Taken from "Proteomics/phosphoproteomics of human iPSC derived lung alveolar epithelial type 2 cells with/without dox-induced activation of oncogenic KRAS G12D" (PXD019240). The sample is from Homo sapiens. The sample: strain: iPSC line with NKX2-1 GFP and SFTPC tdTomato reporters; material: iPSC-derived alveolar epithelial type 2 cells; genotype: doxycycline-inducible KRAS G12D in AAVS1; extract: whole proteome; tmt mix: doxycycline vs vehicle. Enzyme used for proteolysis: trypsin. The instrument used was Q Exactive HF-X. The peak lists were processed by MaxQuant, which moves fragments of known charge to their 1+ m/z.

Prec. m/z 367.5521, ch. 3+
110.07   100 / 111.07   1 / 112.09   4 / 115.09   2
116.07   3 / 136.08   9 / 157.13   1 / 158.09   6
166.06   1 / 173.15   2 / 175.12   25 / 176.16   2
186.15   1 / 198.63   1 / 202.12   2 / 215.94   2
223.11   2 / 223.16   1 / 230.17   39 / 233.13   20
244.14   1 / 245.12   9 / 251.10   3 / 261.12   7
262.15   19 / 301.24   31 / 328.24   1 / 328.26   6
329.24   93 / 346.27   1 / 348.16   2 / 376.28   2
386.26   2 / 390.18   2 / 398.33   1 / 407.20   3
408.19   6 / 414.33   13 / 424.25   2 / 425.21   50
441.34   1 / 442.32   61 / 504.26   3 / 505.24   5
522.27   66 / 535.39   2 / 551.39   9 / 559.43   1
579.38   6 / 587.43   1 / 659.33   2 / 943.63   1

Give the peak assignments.
175.12 is y_1; 262.15 is y_2; 425.21 is y_3; 522.27 is y_4; 659.33 is y_5; 329.24 is b_1; 442.32 is b_2; 579.38 is b_3; 158.09 is y_1-NH3; 244.14 is y_2-H2O; 245.12 is y_2-NH3; 407.20 is y_3-H2O; 408.19 is y_3-NH3; 504.26 is y_4-H2O; 505.24 is y_4-NH3; 301.24 is a_1; 414.33 is a_2; 551.39 is a_3; 223.11 is YS-CO internal; 233.13 is PY-CO internal; 251.10 is YS internal; 261.12 is PY internal; 348.16 is PYS internal; 110.07 is imm. H; 112.09 is imm. R-NH3; 136.08 is imm. Y; 230.17 is whole tag

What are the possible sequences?
[TMT6plex]-VIHPYSR
ID confidence: 99%

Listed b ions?
b1, b2 and b3.

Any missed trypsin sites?
It has none.

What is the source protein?
Translation machinery-associated protein 16 (TMA16, Q96EY4), residues 16 to 22.